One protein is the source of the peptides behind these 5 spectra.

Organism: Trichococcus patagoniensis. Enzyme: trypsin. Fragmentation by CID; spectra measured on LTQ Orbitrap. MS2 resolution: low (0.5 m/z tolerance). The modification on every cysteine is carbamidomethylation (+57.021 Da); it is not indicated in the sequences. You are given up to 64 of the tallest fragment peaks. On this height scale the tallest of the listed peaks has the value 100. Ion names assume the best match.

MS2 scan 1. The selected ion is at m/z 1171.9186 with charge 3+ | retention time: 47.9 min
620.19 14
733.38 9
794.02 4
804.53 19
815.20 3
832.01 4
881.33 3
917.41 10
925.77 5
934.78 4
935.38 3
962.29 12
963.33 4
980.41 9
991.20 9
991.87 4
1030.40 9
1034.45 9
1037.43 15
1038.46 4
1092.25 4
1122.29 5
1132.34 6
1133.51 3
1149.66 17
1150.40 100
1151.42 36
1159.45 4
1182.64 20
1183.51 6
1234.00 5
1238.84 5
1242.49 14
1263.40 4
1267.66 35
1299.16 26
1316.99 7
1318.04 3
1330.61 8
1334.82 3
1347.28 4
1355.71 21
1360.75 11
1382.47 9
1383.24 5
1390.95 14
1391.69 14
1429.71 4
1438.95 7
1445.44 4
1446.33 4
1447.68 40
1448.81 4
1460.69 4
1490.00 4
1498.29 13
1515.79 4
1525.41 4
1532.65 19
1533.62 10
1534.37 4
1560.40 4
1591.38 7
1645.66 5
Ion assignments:
1150.40	b11
1447.68	b14 or b27 2+
1151.42	b11 isotope
1267.66	y24 2+
1299.16	b24 2+
1355.71	b25 2+
1182.64	y22 2+
1532.65	y15
804.53	y8
1149.66	b21 2+
1037.43	b10
620.19	y6
1390.95	b26 2+
1242.49	b23 2+
1498.29	b28 2+
1360.75	y26 2+
917.41	y9
980.41	b9
1034.45	y19 2+
733.38	y7
1030.40	y10
991.20	b18 2+
1330.61	y13
1591.38	b30 2+
1316.99	y25 2+
1645.66	y16
1038.46	b10 isotope
934.78	b17 2+
1159.45	y11
1460.69	y28 2+
1429.71	b14-H2O
881.33	b8
Putative peptide: IHTELAESVGIPAENCFISDNGEILALTADSAR (99%)

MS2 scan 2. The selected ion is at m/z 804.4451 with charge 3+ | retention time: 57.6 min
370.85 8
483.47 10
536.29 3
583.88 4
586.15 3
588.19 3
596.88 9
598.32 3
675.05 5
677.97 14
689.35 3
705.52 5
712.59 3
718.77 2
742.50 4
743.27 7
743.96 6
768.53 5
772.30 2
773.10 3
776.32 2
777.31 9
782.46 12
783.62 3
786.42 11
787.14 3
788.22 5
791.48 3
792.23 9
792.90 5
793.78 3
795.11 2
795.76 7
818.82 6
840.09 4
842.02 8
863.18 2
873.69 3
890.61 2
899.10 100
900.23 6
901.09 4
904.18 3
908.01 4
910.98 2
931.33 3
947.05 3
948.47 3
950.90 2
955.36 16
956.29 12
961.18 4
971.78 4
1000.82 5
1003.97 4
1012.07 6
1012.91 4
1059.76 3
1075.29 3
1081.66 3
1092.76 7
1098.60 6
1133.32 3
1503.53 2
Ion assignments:
899.10	y16 2+
955.36	y17 2+
677.97	y12 2+
777.31	y14 2+
842.02	y15 2+
1012.07	y18 2+
Putative peptide: ESGDLINEAQAIVRQDVISLLK (99%)

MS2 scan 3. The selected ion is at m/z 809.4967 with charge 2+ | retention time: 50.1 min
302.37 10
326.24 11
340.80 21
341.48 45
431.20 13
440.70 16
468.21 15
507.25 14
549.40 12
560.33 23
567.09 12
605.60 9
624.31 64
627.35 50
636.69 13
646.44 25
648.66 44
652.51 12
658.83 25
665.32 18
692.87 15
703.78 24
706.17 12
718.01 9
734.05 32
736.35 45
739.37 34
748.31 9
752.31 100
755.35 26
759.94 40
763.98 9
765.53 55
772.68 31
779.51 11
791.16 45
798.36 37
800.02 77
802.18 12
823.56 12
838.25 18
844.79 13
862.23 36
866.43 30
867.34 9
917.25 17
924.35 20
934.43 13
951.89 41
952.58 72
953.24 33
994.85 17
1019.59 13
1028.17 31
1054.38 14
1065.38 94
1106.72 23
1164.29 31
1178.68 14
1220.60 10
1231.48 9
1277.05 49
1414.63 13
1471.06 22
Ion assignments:
752.31	y8
1065.38	y11
800.02	prec-H2O 2+
952.58	y10
624.31	y6
736.35	b15 2+
759.94	y15 2+
866.43	b8
646.44	y13 2+
1178.68	y12
1414.63	b14
934.43	y10-H2O
823.56	y9
867.34	b8 isotope
Putative peptide: VINLLLEAGAAVIHGK (99%)

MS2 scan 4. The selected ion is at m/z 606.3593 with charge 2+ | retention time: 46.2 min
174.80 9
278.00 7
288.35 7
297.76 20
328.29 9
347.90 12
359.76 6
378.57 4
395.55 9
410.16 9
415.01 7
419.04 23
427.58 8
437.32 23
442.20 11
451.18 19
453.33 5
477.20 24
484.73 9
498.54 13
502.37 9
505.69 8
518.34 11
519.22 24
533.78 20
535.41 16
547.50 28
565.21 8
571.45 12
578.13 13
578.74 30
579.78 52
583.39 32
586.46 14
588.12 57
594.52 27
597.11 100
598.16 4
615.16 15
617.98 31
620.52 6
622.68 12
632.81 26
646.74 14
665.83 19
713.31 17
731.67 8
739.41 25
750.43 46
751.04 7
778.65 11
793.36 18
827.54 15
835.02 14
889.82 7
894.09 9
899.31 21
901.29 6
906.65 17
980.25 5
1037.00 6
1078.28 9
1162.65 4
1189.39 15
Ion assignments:
419.04	y4
793.36	b7
615.16	y6
174.80	y2
Putative peptide: RPMIVPVIMGV (99%)

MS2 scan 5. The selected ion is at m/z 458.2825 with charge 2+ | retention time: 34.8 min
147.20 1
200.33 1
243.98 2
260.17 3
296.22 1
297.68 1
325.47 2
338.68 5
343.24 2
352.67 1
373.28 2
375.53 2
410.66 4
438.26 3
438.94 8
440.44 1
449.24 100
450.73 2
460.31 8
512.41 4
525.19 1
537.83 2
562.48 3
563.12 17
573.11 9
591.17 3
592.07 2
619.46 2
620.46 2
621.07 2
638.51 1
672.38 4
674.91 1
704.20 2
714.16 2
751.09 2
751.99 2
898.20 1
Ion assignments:
449.24	prec-H2O 2+
460.31	y4
672.38	y6
438.26	b4-H2O
260.17	y2
373.28	y3
Putative peptide: QDVISLLK (99%)

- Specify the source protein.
  Ribonuclease J (rnj, A0A2T5IRA8).

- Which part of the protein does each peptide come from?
  VINLLLEAGAAVIHGK (346-361), IHTELAESVGIPAENCFISDNGEILALTADSAR (400-432), ESGDLINEAQAIVRQDVISLLK (498-519), QDVISLLK (512-519), RPMIVPVIMGV (548-558).

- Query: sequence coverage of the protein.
  82 of 558 residues; coverage 15%.